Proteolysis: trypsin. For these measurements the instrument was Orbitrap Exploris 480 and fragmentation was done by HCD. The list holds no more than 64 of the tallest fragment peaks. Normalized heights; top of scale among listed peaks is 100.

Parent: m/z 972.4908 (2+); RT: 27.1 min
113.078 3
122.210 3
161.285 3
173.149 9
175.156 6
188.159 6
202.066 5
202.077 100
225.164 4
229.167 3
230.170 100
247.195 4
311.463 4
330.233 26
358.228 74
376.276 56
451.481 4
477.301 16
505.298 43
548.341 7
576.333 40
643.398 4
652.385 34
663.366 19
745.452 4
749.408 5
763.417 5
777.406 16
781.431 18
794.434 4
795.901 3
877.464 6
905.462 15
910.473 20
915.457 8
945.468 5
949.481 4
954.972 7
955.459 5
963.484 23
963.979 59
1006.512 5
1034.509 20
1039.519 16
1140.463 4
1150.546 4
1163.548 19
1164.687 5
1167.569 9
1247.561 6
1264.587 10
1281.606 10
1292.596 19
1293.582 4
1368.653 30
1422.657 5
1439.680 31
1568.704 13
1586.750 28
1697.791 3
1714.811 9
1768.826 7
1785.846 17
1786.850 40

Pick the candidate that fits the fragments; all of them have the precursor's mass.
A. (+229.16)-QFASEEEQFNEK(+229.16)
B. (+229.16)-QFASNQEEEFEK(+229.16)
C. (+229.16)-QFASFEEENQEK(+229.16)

B fits best. Matched ions (b and y): 10 for A, 20 for B and 10 for C.

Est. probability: 99%
Peak assignments: y1 at 376.276 | y3 at 652.385 | y4 at 781.431 | y5 at 910.473 | y6 at 1039.519 | y7 at 1167.569 | y8 at 1281.606 | y9 at 1368.653 | y11 at 1586.750 | b1 at 358.228 | b2 at 505.298 | b3 at 576.333 | b4 at 663.366 | b5 at 777.406 | b6 at 905.462 | b7 at 1034.509 | b8 at 1163.548 | b9 at 1292.596 | b10 at 1439.680 | b11 at 1568.704 | y4-H2O at 763.417 | y7-NH3 at 1150.546 | y8-NH3 at 1264.587 | a1 at 330.233 | a2 at 477.301 | a3 at 548.341 | a5 at 749.408 | a7 at 1006.512 | precursor-H2O 2+ at 963.484 | precursor-NH3 2+ at 963.979 | tag ion at 230.170